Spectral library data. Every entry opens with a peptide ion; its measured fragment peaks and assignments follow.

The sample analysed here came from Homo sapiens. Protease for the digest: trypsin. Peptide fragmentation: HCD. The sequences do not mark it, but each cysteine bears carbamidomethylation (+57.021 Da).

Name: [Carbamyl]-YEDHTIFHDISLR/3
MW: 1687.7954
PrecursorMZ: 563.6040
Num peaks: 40
102.055 3 imm E
110.071 100 imm H
112.087 5 imm R-NH3
116.071 5
119.049 3
120.081 21 imm F
131.138 3
136.075 69 imm Y
158.092 7 y1-NH3
158.117 3
173.128 2 internal IS-CO
175.119 23 y1
179.081 34 a1
187.144 7
201.123 4 internal IS
207.076 8 b1
225.098 5 internal DH-CO
239.113 7 internal HT
253.092 24 internal DH
265.118 8
271.176 4 y2-NH3
285.134 7 internal FH
336.130 4 internal DHT-H2O
354.139 5 internal DHT
370.705 7 y6^2
371.207 8
375.233 8 y3
382.135 3 internal EDH
444.240 3 y7^2
465.172 2
467.952 3
469.174 8
485.960 7
488.318 31 y4
603.344 29 y5
671.240 3 b5-H2O
689.249 4 b5
740.403 11 y6
887.473 11 y7
1000.551 5 y8
Match probability: 99%

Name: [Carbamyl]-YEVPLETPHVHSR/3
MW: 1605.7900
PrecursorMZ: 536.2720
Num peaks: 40
183.149 34
207.076 38 b1
211.143 16
235.143 23
262.150 59 y2
263.137 25
276.224 47
288.228 14
292.183 13
293.112 19
299.061 25
336.118 30 b2
340.187 15 internal PLE
391.544 14 y10^3
418.204 17
513.806 27
516.315 11
518.278 14
522.321 34
527.005 17
531.287 15
538.287 12 y9^2
585.289 20
586.809 66 y10^2
634.825 16
636.344 12 y11^2
637.354 22
664.719 16
716.358 100
732.386 45 y6
806.394 14
833.432 15 y7
891.507 14
915.546 24
940.539 16
962.472 22 y8
969.464 13
1070.508 26
1169.575 17
1170.569 33
Match probability: 99%

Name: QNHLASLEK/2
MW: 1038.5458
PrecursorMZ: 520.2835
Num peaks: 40
110.072 6 imm H
129.103 16 y1-H2O
130.087 15 y1-NH3
147.114 24 y1
167.057 5
225.100 9 b2-H2O
226.084 5 b2-NH3
240.136 5
258.147 13 y2-H2O
276.157 12 y2
299.064 21
301.061 6
335.148 5
362.159 7 b3-H2O
363.143 22 b3-NH3
370.691 7
380.170 5 b3
399.232 13 y7^2
416.040 4
448.234 7
456.253 5 y8^2
476.228 10 b4-NH3
476.277 8 y4
502.273 8
502.767 15
503.262 16
511.278 64 prec-H2O^2
511.774 100 prec-NH3^2
546.282 4 b5-H2O
547.323 22
616.289 10
634.300 7 b6-NH3
651.341 5
660.397 19 y6
729.375 8
740.375 4
746.401 4 b7-H2O
797.455 17 y7
875.443 7 b8-H2O
876.434 10 b8-NH3
Match probability: 99%

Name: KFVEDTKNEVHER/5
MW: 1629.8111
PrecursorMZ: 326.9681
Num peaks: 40
110.071 17 imm H
120.081 17 imm F
124.591 7
129.102 100
165.612 23
174.125 30
174.992 8
175.118 23 y1
181.060 6
183.149 7
199.071 7
221.113 37 y3^2
227.066 7
231.149 13
244.092 6 internal NE
258.160 9 b2-H2O
270.647 19 y4^2
276.170 16 b2
304.161 34 y2
332.173 7
338.176 32 y8^3
357.227 11 b3-H2O
375.238 17 b3
376.518 11 y9^3
392.190 15 y6^2
407.525 8
407.856 10
413.529 48
424.192 6 y3-NH3
438.197 6
441.219 84 y3
447.724 6 y7-NH3^2
456.241 15 y7^2
506.761 7 y8^2
540.288 21 y4
552.240 6
570.250 8
669.329 11 y5
699.293 14
783.372 22 y6
Match probability: 99%